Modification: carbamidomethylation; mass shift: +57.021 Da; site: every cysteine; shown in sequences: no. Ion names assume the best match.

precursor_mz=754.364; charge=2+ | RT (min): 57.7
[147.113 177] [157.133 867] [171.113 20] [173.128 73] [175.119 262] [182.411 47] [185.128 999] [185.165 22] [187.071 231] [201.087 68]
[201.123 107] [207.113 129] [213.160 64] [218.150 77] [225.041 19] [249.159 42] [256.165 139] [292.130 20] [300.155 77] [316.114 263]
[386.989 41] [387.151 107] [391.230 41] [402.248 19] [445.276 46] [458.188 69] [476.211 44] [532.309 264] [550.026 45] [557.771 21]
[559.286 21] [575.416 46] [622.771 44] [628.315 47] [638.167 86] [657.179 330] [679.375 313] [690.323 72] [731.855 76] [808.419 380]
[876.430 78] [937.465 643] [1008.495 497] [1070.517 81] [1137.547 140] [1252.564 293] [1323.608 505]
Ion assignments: 147.113 y1, 218.150 y2, 445.276 y4, 532.309 y5, 679.375 y6, 808.419 y7, 937.465 y8, 1008.495 y9, 1137.547 y10, 1252.564 y11, 1323.608 y12, 185.128 b2, 256.165 b3, 201.123 y2-NH3, 157.133 a2, 187.071 internal AD, 201.087 internal Q(deam)A, 300.155 internal LAD, 316.114 internal ADQ(deam), 387.151 internal ADQ(deam)A
Ranking: {"ALADQ(deam)AEEFSNLAK": 0.99}
Mods: deamidation on Q5 | Molecular formula: C65H102N16O25 | Backbone bonds with an ion: 11 of 13 | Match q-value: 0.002 | Residues whose order the peaks leave open: A1-L2, N11-L12

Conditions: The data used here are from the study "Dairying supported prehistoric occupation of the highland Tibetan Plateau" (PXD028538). Sample details: extract: SP3 protein extraction, tryptic peptides. Proteins were subjected to digestion with trypsin. Instrument for these spectra: Q Exactive.